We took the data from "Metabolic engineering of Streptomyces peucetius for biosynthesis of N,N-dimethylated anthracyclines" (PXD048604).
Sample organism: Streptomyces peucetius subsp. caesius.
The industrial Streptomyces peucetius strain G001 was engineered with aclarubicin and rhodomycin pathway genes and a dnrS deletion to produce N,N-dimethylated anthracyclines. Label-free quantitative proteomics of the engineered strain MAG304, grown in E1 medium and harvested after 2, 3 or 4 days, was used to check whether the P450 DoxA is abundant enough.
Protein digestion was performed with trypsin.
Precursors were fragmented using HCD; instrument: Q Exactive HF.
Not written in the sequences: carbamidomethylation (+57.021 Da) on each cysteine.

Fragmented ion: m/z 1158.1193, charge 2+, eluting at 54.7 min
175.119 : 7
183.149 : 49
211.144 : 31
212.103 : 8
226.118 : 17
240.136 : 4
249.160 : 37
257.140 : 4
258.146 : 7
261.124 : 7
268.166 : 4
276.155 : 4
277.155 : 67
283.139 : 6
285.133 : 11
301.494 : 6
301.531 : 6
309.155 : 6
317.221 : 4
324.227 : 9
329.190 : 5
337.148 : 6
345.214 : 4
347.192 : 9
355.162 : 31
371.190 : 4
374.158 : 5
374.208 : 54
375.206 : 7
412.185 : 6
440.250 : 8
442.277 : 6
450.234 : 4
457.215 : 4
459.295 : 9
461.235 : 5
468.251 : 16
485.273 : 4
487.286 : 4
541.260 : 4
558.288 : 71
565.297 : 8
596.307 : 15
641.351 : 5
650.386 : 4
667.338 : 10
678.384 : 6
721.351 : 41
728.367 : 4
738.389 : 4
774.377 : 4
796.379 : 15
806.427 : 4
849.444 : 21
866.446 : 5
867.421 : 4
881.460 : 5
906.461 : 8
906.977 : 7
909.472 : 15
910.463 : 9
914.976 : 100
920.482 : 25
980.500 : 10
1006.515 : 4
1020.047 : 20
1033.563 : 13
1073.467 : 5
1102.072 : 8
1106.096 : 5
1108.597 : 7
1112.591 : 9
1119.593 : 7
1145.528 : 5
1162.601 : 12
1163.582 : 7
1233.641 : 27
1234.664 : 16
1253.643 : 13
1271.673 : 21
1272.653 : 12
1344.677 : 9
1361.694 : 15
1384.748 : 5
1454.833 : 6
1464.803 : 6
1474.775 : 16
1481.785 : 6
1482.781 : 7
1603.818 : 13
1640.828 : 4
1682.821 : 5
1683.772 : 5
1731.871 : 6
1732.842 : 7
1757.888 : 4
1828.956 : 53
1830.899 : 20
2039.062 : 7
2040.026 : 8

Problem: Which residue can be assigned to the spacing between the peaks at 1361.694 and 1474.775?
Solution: Gap 113.081: leucine or isoleucine (L/I), residue mass 113.084.

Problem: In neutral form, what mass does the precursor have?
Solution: Computed: 2314.224 Da. Method: (m/z − 1.00728) × 2.

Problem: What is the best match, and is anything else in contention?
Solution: LYPLPGAELQAEIAKYPNAEK
Estimated confidence: almost certain, 99%

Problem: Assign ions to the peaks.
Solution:
y17++: 914.976
y5: 558.288
b2: 277.155
b3: 374.208
y17: 1828.956
int. PL-CO: 183.149
y6: 721.351
a2: 249.160
int. PGAE: 355.162
int. PL: 211.144
y11: 1233.641
y8: 920.482
y7: 849.444
y19++: 1020.047
int. PGA: 226.118
y13: 1474.775
int. PGAELQ: 596.307
y12: 1361.694
y14: 1603.818
y9: 1033.563
y10: 1162.601
a4: 459.295
y3: 347.192
y12-NH3: 1344.677
y17-NH3++: 906.461
int. PLPGAE: 565.297
int. PN: 212.103
y2-H2O: 258.146
int. YP: 261.124
y19: 2039.062
int. PNAE: 412.185
int. PNA: 283.139
y16: 1731.871
y4: 461.235
y16++: 866.446
y2: 276.155
int. ELQ: 371.190
int. LPG: 268.166
y5-NH3: 541.260
b4: 487.286

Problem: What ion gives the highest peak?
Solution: The peak at m/z 914.976 is y17++: the last 17 residues (PGAELQAEIAKYPNAEK), charge 2+.

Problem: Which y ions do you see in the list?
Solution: y2, y3, y4, y5, y6, y7, y8, y9, y10, y11, y12, y13, y14, y16, y17 and y19.

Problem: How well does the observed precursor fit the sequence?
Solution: Computed m/z 1158.1177, giving +1.4 ppm error.

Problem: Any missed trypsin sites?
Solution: The enzyme failed to cut after K15, giving a count of 1.